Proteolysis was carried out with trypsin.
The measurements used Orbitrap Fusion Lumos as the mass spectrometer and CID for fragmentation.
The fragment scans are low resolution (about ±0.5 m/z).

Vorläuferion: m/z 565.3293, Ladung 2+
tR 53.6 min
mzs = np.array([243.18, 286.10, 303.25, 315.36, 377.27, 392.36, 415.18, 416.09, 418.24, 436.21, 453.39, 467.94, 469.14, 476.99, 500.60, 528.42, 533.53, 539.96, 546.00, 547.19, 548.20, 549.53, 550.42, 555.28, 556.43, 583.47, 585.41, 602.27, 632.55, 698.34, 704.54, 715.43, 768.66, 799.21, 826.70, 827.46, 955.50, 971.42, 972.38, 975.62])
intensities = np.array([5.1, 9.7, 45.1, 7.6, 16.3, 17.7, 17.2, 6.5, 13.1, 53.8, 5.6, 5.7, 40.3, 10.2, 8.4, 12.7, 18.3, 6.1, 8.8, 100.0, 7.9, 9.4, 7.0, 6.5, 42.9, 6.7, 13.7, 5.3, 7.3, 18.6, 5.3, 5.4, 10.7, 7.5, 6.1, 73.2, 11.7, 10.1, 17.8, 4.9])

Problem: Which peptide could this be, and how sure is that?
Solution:
1. (+229.16)-GQIGLEQR, probability 0.99

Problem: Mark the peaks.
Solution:
b6: 827.46
y2: 303.25
p-H2O²⁺: 556.43
b5: 698.34
b2: 415.18
b4: 585.41
b3: 528.42
b7: 955.50
y2-NH3: 286.10
b2 iso1: 416.09
y6: 715.43
y5: 602.27

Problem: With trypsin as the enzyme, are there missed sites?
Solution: No missed cleavages.